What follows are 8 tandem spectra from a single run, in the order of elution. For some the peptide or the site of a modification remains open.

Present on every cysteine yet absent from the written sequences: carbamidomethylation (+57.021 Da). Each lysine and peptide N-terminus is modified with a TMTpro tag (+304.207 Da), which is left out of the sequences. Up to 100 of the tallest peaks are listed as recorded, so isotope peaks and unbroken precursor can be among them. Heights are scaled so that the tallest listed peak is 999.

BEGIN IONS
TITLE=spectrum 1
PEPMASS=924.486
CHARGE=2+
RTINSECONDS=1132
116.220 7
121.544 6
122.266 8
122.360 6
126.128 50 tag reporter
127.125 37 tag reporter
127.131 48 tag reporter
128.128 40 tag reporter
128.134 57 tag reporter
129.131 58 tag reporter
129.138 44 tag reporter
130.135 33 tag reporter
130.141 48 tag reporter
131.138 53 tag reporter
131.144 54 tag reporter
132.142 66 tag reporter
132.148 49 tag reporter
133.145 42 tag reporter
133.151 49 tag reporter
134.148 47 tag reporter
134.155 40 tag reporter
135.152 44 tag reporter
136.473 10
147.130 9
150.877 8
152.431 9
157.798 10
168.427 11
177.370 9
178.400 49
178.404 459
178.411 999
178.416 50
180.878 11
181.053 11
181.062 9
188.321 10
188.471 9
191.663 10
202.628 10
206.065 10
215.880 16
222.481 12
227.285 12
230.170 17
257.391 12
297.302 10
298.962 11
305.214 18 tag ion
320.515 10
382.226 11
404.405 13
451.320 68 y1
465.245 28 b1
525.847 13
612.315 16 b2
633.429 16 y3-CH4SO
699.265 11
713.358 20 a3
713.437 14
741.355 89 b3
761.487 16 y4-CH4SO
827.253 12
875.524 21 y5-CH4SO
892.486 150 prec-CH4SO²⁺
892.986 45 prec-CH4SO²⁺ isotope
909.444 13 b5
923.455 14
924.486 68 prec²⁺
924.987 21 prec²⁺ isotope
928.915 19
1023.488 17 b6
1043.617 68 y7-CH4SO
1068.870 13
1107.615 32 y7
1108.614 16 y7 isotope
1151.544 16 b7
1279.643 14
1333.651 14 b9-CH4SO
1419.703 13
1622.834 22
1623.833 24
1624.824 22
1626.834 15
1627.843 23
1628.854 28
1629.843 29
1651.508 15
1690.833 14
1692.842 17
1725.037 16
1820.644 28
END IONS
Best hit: CFEPANQM[+15.9949]VK
Match probability: 90%
Not ruled out: none found

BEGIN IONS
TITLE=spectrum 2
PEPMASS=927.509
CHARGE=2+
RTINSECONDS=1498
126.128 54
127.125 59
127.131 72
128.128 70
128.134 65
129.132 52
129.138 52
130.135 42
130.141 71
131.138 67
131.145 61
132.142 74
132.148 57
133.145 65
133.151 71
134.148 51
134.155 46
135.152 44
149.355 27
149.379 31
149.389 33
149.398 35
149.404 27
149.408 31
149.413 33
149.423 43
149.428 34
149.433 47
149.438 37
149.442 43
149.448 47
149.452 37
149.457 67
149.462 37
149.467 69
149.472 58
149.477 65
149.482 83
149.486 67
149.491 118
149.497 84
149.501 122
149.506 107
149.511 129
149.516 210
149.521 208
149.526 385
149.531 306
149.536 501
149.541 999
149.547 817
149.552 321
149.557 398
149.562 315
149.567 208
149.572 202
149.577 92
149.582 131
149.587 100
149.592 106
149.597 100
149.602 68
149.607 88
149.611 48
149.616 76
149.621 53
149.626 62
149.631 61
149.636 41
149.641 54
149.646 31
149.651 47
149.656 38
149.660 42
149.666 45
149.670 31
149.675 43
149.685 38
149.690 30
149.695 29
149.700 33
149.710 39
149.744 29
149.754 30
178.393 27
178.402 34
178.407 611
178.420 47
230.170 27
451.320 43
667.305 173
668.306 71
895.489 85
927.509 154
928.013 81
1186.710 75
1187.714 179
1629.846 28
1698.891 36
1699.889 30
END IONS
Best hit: none found

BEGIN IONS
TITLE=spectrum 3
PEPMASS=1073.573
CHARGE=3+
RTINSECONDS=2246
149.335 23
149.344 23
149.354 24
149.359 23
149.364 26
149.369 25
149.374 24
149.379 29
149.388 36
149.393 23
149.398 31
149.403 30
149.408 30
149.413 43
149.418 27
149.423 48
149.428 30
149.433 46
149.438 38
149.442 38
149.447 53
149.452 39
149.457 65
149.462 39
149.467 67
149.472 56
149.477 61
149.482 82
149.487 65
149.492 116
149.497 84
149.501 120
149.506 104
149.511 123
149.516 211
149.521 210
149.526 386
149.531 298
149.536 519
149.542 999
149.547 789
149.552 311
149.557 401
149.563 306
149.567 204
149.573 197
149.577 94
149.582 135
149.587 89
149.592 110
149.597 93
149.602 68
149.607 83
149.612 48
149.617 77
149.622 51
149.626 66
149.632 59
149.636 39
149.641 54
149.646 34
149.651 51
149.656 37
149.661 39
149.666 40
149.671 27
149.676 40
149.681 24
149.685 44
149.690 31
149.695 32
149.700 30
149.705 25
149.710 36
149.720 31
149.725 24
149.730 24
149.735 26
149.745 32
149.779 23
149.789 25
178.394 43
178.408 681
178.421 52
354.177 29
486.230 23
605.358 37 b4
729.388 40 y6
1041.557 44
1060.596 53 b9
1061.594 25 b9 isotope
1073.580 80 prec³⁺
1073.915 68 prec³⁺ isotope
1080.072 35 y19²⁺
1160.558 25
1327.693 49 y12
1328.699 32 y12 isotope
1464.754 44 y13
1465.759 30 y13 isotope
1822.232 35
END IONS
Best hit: TAGAPTGTVPQQLQ[+0.9840]VHGVQQSVPVTQER
Match probability: 15%
Not ruled out: TAGAPTGTVPQ[+0.9840]QLQVHGVQQSVPVTQER, 10%; TAGAPTGTVPQQ[+0.9840]LQVHGVQQSVPVTQER, 10%

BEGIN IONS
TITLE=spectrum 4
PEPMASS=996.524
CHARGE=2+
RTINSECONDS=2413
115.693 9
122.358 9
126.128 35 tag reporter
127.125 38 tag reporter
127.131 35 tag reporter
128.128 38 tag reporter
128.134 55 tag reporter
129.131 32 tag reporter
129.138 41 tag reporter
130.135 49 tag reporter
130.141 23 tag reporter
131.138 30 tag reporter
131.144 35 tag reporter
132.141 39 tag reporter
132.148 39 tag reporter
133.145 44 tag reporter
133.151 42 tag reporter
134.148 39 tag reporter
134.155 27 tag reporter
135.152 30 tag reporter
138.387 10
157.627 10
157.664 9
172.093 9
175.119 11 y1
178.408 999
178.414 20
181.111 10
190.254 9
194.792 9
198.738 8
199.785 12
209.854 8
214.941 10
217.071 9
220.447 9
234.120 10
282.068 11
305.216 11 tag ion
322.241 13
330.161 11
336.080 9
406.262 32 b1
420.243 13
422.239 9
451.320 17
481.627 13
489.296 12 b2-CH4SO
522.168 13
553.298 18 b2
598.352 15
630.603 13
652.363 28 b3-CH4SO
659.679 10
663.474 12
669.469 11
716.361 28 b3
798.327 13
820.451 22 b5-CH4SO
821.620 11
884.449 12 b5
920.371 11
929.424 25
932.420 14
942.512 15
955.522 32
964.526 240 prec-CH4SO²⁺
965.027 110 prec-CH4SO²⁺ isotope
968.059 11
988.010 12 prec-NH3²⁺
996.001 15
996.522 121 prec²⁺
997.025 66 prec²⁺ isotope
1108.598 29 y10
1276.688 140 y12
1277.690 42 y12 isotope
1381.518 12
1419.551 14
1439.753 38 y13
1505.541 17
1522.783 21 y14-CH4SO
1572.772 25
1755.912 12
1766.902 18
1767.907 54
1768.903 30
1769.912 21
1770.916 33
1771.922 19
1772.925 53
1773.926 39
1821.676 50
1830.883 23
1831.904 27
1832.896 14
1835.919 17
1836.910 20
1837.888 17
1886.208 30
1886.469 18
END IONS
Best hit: TM[+15.9949]YPAPVTSSVYLSR
Match probability: 65%
Not ruled out: none found

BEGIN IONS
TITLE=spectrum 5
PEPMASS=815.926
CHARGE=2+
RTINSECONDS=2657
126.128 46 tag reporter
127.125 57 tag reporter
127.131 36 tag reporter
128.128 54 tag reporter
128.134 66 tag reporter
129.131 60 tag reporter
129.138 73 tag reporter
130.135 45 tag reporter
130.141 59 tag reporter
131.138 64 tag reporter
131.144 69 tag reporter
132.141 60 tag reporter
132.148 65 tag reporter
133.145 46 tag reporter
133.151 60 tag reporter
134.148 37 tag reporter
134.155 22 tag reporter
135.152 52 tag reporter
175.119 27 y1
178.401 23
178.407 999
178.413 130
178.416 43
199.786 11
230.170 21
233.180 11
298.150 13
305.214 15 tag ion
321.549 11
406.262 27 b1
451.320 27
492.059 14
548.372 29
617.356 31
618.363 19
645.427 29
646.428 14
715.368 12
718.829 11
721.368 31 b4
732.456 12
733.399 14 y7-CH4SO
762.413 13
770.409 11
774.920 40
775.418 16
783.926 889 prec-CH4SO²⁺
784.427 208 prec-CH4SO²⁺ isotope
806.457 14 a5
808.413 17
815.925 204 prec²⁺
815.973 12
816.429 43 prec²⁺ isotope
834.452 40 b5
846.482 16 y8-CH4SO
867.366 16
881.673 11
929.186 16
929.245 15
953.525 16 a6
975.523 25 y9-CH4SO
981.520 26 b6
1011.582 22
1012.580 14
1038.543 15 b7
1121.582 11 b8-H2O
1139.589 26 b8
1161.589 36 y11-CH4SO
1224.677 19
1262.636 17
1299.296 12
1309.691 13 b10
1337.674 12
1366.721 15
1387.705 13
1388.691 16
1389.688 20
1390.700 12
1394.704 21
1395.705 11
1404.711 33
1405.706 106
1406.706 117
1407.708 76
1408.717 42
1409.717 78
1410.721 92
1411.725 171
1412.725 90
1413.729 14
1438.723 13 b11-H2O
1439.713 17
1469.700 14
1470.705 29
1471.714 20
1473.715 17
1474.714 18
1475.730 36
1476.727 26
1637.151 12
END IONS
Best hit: TGEEIFGTIGM[+15.9949]R
Match probability: 90%
Not ruled out: none found

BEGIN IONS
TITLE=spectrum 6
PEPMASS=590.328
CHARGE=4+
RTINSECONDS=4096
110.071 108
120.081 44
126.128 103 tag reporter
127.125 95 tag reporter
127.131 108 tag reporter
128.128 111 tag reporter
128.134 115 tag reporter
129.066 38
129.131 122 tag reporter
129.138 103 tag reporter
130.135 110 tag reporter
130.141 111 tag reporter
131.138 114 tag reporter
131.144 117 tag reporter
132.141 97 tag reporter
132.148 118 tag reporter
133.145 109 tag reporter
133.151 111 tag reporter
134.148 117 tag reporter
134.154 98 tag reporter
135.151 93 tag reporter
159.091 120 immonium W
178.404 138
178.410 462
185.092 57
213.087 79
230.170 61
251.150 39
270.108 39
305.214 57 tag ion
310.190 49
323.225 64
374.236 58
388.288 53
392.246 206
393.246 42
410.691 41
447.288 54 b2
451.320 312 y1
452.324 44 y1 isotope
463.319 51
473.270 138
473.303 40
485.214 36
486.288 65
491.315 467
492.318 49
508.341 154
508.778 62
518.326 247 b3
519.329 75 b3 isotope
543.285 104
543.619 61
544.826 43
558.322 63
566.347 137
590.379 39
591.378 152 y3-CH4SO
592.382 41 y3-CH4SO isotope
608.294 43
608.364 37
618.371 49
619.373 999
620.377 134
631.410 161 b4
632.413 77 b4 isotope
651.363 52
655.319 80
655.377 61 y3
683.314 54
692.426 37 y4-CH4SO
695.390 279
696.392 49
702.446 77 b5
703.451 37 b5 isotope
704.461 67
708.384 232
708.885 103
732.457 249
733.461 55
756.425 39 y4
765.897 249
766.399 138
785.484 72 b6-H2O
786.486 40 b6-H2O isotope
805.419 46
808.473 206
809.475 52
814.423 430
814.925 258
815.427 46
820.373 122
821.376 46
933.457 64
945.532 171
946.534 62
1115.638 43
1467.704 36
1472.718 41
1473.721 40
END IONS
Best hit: AAALATVNAWAEQTGM[+15.9949]K isolated at M+1
Match probability: 90%
Not ruled out: none found

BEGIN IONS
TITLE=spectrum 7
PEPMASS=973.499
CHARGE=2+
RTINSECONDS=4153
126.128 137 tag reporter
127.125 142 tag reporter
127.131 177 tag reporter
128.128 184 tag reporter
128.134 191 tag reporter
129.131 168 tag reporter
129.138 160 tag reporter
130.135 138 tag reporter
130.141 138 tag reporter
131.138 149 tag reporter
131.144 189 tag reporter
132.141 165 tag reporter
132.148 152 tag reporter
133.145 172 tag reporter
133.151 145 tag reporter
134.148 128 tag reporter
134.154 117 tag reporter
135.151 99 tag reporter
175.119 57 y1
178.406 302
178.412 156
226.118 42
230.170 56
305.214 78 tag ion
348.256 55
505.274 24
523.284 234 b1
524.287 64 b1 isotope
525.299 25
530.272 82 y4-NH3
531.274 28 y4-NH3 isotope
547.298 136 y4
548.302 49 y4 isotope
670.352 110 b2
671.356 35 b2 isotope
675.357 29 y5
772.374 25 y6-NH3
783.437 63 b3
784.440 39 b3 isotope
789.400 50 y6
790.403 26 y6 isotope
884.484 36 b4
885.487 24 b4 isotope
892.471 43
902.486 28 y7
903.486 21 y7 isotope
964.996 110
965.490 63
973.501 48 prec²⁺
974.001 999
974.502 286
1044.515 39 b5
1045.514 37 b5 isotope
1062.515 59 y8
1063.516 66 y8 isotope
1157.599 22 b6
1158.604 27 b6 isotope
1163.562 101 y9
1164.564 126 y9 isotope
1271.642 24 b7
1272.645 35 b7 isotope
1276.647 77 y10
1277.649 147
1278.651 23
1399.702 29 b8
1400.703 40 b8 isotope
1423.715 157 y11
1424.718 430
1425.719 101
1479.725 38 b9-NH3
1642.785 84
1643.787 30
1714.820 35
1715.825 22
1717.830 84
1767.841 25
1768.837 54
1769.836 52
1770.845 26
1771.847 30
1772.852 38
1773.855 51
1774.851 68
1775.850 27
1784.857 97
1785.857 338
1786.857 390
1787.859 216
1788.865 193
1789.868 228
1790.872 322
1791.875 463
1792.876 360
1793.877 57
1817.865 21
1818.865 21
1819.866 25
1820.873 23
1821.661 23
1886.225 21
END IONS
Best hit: W[+31.9898]FLTCINQPQFR
Match probability: 90%
Not ruled out: none found

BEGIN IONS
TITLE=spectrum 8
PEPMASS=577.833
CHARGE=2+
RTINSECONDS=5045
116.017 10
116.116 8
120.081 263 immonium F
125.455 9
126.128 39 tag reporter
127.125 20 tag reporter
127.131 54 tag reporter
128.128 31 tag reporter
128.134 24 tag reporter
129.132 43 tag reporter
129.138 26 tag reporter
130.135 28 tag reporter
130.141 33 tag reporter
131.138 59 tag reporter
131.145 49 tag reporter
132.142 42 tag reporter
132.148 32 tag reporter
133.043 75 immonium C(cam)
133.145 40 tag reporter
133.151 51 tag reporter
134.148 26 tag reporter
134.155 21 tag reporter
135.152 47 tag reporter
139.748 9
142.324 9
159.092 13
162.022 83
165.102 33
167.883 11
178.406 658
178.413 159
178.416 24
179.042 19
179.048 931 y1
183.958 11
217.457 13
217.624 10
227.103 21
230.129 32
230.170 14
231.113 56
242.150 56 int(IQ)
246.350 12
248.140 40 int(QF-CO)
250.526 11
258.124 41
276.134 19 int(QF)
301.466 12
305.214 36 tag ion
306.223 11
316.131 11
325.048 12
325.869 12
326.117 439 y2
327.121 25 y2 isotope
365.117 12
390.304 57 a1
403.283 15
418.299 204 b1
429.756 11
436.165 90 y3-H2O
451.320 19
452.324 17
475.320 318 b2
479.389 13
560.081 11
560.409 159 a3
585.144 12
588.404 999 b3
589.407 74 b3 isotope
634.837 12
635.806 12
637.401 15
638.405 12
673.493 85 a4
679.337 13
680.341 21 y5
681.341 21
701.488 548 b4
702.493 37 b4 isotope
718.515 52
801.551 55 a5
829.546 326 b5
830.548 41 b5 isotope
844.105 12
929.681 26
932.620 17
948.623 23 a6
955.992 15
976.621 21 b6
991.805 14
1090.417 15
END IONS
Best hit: IGLIQFC
Match probability: 98%
Not ruled out: none found

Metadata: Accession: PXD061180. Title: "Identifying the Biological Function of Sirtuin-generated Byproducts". The sample was prepared from Homo sapiens. Conditions of this sample: strain: HCT116; material: cell lysate; extract: soluble fraction after 48-58 °C heat gradient; multiplexed treatments: water control, O-acetyl-ADP-ribose, ADP-ribose, nicotinamide, NAD, AMP (1 mM each). The enzyme used for digestion was trypsin. Instrument = Orbitrap Fusion Lumos; fragmentation = HCD.